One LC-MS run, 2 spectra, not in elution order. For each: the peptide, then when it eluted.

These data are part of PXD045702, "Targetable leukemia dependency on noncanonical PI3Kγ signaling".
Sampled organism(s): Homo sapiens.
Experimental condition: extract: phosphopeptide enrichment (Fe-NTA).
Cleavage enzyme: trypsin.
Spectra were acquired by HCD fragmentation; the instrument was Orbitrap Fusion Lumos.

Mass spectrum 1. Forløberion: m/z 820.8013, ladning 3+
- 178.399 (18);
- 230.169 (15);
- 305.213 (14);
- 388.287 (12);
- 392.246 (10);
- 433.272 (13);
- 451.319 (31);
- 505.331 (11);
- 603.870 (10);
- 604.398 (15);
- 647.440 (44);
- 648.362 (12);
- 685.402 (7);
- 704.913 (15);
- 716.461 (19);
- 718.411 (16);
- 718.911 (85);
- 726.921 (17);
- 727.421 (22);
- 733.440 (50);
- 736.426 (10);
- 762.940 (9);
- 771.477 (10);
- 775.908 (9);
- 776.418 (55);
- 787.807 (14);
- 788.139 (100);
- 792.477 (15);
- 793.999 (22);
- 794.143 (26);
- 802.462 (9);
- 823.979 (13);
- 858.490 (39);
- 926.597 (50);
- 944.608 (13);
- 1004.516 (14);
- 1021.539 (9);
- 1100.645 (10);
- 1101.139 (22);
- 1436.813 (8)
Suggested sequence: [+304.2071]-QSQQPMK[+304.2071]PIS[+79.9663]PVK[+304.2071] [almost certain]
Ions assigned: 451.319 = y1; 647.440 = y3; 433.272 = b1; 648.362 = b3; 776.418 = b4; 1004.516 = b6; 1436.813 = b7; 718.911 = b7²⁺; 823.979 = b9²⁺; 716.461 = y4-H3PO4; 926.597 = y6-H3PO4; 793.999 = y9-H3PO4²⁺; 858.490 = b10-H3PO4²⁺; 788.139 = parent-H3PO4³⁺; 305.213 = whole tag
RT: 45.8 min

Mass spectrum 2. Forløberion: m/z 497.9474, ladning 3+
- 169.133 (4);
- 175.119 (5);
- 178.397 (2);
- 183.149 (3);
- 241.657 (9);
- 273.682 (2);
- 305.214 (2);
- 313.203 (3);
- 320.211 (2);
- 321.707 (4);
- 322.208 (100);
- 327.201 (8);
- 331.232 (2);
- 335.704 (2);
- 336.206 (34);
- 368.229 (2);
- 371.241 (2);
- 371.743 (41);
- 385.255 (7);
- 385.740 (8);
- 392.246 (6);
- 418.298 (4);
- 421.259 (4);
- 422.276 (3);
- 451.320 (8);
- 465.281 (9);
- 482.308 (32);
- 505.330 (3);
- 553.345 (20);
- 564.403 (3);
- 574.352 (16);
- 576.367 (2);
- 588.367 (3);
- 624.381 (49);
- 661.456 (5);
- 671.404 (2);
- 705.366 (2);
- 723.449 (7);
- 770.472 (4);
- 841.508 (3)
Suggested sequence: [+304.2071]-SLS[+79.9663]PVAAPPLR [almost certain]
Ions assigned: 175.119 = y1; 385.255 = y3; 482.308 = y4; 241.657 = y4²⁺; 553.345 = y5; 624.381 = y6; 723.449 = y7; 392.246 = b1; 505.330 = b2; 368.229 = y3-NH3; 574.352 = b3-H3PO4; 671.404 = b4-H3PO4; 770.472 = b5-H3PO4; 841.508 = b6-H3PO4; 305.214 = whole tag
RT: 60.8 min